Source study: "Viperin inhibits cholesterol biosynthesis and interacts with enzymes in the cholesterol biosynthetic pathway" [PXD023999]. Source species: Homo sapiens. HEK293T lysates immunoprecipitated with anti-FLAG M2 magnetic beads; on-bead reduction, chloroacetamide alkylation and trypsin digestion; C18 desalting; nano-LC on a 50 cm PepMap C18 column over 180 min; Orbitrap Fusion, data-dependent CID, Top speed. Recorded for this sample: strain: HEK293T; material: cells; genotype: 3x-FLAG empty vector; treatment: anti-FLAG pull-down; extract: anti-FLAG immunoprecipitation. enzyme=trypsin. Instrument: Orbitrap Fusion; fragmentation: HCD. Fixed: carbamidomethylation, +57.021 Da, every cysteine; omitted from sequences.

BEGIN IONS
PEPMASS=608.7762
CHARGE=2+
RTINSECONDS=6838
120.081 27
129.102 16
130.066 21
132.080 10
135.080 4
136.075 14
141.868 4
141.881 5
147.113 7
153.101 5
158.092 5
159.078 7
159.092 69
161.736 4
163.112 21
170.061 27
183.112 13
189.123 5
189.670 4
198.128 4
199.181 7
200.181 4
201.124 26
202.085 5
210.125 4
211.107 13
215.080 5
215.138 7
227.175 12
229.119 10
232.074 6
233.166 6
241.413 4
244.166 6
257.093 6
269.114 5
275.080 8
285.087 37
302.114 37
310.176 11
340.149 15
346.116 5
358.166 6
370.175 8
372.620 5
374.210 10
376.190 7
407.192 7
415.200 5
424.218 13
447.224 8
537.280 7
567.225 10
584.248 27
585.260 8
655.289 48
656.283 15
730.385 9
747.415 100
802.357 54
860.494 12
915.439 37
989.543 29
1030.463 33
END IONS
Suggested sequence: WDLFACNYK 99%
Formula: C57H77N13O15S | Calculated mass: 1215.5383 Da | Precursor error: -0.4 ppm | Share of listed intensity explained: 46% | Cleavages seen: 8 of 8 | Precursor neutral mass: 1215.538 Da
Fragment annotation: Imm-F 120.081, y1-H2O 129.102, Imm-Y 136.075, y1 147.113, Imm-W 159.092, internal-AC 232.074, internal-CN 275.080, b2 302.114, y2 310.176, internal-ACN 346.116, internal-DLF 376.190, y3-NH3 407.192, b3 415.200, y3 424.218, internal-DLFA 447.224, y4-NH3 567.225, y4 584.248, y5 655.289, y6 802.357, y7 915.439, y8 1030.463
Probably co-isolated: EVELPLTNFR, 2+, precursor 609.33. Ions: b2 229.119, y4 537.280, y6 747.415, y7 860.494, y8 989.543